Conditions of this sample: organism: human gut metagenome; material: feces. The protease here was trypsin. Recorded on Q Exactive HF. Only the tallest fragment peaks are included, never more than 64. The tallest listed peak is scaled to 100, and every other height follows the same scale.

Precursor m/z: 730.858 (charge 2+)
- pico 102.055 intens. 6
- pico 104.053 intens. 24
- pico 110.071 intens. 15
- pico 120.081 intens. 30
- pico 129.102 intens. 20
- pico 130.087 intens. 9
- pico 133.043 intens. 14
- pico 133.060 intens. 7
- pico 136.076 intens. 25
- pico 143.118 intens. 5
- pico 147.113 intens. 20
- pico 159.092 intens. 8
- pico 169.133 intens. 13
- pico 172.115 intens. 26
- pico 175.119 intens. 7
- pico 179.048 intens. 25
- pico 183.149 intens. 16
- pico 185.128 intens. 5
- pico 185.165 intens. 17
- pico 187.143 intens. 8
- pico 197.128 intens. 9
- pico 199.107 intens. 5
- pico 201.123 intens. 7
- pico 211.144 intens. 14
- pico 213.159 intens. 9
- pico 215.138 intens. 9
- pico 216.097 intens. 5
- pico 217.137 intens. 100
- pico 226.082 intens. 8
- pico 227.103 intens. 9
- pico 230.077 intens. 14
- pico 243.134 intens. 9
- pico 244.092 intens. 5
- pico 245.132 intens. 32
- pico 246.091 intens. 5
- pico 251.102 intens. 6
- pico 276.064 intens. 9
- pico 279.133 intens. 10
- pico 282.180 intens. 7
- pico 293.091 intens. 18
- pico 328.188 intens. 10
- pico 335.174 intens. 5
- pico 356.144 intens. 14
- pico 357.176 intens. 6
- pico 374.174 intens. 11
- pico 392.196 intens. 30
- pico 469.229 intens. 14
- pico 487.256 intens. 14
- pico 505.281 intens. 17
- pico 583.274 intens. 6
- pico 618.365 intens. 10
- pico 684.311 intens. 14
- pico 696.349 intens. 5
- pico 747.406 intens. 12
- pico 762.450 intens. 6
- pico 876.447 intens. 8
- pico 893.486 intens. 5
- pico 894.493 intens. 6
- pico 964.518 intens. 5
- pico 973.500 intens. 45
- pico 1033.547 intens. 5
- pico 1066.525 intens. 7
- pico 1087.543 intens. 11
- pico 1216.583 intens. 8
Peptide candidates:
* MLENPEELIGGMK (0.99)
PTMs: none
Molecular formula: C62H105N15O21S2
Calculated monoisotopic mass: 1459.7051 Da
Intensity explained: 55%
Cleavages seen: 10 of 12
Precursor neutral mass: 1459.701 Da
Residues the ladder does not order: M1-L2, G11-M12
Fragment annotation:
* 102.055 = immonium E
* 104.053 = immonium M
* 129.102 = y_1-H2O
* 130.087 = y_1-NH3
* 147.113 = y_1
* 199.107 = internal PE-CO
* 215.138 = internal LE-CO
* 216.097 = internal EN-CO
* 217.137 = a_2
* 226.082 = internal EN-H2O
* 227.103 = internal PE
* 243.134 = internal LE
* 244.092 = internal EN
* 245.132 = b_2
* 246.091 = internal GGM
* 335.174 = y_3
* 356.144 = internal PEE
* 357.176 = internal LEN
* 374.174 = b_3
* 392.196 = y_4
* 469.229 = internal PEEL
* 487.256 = y_9++
* 505.281 = y_5
* 618.365 = y_6
* 747.406 = y_7
* 876.447 = y_8
* 973.500 = y_9
* 1087.543 = y_10
* 1216.583 = y_11